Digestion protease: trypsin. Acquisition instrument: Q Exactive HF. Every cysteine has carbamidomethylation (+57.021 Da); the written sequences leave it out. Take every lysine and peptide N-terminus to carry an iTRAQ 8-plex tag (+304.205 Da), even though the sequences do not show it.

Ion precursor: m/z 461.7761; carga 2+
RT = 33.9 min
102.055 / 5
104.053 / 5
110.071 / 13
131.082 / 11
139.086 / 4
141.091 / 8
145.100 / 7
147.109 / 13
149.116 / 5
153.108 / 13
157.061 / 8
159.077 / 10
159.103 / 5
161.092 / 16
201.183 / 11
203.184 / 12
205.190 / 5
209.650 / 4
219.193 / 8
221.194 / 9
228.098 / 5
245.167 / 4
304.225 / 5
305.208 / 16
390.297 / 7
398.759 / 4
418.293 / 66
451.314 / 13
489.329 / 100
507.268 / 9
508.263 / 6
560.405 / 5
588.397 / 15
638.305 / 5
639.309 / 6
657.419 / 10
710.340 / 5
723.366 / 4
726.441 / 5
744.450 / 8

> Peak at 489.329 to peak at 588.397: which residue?
The peaks are 99.068 apart, matching valine (V) with residue mass 99.068.

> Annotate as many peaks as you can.
y2+ +AA 161.09, b1+ +L 418.29, b2+ +A 489.33, b3+ +V 588.40, b4-H2O+ 657.42, b5-H2O+ 744.45, a1+ 390.30, a3+ 560.41, int(SA-CO) 131.08, int(SA) 159.08

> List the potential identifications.
LAVSSAA
ID confidence: probable

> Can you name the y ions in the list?
y2.

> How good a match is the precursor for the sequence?
Theory gives m/z 461.7792; the error is then -6.7 ppm.

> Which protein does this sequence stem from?
Protein transport protein SEC23 (SEC23A, A0A452G819), residues 759 to 765 (not unique: other genes encoding it, 2).

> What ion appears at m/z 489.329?
The annotation at m/z 489.329 is b2+, which stands for the first 2 residues (LA), charge 1+.